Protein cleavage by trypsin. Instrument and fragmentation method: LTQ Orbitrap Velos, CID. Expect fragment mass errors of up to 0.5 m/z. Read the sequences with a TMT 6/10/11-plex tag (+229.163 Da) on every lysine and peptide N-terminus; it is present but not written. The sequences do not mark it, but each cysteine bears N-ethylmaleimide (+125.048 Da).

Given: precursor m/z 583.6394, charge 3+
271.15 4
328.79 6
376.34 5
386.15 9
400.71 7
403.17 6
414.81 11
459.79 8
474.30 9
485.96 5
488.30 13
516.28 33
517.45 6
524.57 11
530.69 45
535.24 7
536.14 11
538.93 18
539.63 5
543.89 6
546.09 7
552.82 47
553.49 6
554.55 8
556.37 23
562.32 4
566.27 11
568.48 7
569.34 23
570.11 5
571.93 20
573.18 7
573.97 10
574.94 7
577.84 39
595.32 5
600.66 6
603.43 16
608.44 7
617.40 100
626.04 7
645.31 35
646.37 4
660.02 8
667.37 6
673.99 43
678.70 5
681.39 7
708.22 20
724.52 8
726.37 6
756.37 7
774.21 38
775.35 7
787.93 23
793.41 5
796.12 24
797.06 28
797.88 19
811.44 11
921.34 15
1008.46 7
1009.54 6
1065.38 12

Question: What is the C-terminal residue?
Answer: Arginine, i.e. R.

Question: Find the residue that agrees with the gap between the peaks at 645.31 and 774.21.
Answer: The residue matching the gap of 128.90 is glutamate (E), residue mass 129.04.

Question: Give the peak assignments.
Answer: 403.17 y2; 516.28 y3; 645.31 y4; 774.21 y5; 921.34 y6; 1008.46 y7; 1065.38 y8; 556.37 b3; 414.81 b6 2+; 488.30 b7 2+; 552.82 b8 2+; 617.40 b9 2+; 673.99 b10 2+; 787.93 b11 2+; 756.37 y5-H2O; 667.37 b4-NH3; 811.44 b6-NH3; 386.15 b1 or y2-NH3; 577.84 precursor-H2O 3+; 517.45 y3 isotope; 646.37 y4 isotope; 775.35 y5 isotope; 1009.54 y7 isotope

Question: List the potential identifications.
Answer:
- RGLQGSFEELCR (99%)

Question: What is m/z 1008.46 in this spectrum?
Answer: The peak at m/z 1008.46 is y7: the last 7 residues (SFEELCR), charge 1+.

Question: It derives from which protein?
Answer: Long-chain-fatty-acid--CoA ligase 1 (Acsl1, P41216), residues 616 to 627.